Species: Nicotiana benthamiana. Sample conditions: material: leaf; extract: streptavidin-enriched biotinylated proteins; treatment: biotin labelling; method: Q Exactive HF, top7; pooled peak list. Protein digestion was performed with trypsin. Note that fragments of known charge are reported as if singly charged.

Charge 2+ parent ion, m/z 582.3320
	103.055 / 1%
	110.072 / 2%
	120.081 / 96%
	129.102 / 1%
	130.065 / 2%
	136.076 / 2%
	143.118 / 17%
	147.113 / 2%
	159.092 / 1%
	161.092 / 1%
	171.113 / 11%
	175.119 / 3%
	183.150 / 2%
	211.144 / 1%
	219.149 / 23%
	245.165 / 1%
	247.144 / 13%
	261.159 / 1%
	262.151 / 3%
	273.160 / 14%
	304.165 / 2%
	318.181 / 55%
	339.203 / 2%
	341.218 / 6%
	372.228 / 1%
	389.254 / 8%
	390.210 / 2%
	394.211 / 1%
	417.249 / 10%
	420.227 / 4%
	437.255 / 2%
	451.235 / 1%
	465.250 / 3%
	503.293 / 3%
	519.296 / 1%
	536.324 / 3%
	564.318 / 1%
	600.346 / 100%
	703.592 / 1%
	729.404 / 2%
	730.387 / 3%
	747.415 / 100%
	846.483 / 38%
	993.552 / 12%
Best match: GLFVFPLQSR
Posterior probability: 0.99
Modifications: none
Formula: C56H86N14O13
Theoretical neutral mass: 1162.6499 Da
Precursor error: -0.4 ppm
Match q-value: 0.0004
Order not fixed by the main ion series: G1-L2
Peaks accounted for: imm F 120.081; a(2) 143.118; b(2) 171.113; y(1) 175.119; int PL-28 183.150; int PL 211.144; int FV-28 219.149; int FV 247.144; int LF 261.159; y(2) 262.151; b(3) 318.181; int PLQ 339.203; a(4) 389.254; y(3) 390.210; int FVF 394.211; b(4) 417.249; y(4) 503.293; a(5) 536.324; b(5) 564.318; y(5) 600.346; y(6)-18 729.404; y(6)-17 730.387; y(6) 747.415; y(7) 846.483; y(8) 993.552